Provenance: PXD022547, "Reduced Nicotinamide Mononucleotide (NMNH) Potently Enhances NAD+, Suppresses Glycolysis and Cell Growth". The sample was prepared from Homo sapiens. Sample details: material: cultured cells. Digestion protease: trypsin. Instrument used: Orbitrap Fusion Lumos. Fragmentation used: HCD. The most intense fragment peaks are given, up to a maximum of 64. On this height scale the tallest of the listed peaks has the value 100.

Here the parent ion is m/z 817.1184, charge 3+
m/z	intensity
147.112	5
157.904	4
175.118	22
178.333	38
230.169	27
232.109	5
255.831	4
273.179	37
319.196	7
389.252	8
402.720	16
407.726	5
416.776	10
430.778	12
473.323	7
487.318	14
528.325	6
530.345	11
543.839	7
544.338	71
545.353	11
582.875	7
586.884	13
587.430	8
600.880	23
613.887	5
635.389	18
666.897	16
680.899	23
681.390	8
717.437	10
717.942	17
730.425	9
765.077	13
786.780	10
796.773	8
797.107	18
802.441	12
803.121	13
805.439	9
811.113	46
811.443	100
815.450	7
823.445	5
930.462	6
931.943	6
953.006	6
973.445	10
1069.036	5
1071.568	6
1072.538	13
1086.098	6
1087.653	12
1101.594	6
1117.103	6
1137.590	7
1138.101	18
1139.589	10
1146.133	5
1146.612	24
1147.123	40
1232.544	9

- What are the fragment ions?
  y1 175.118, y3 389.252, y4 545.353, y4++ 273.179, y7++ 402.720, b1 587.430, b3++ 430.778, b4++ 487.318, b5 1087.653, b5++ 544.338, b6++ 600.880, b7++ 680.899, b8++ 730.425, b13++ 953.006, b16++ 1138.101, y4-NH3 528.325, y10-H2O 1071.568, y10-NH3 1072.538, precursor-H2O+++ 811.113, precursor-NH3+++ 811.443, tag ion 230.169

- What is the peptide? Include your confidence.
  [TMT6plex]-K[TMT6plex]LC[Carbamidomethyl]LNIC[Carbamidomethyl]VGESGDRLTR (confidence 99%)

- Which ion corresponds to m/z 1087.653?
  m/z: 1087.653 | Ion: b5 | Description: the first 5 residues (KLCLN), charge 1+

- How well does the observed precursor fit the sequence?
  We calculate m/z 817.1188, so the error is -0.5 ppm.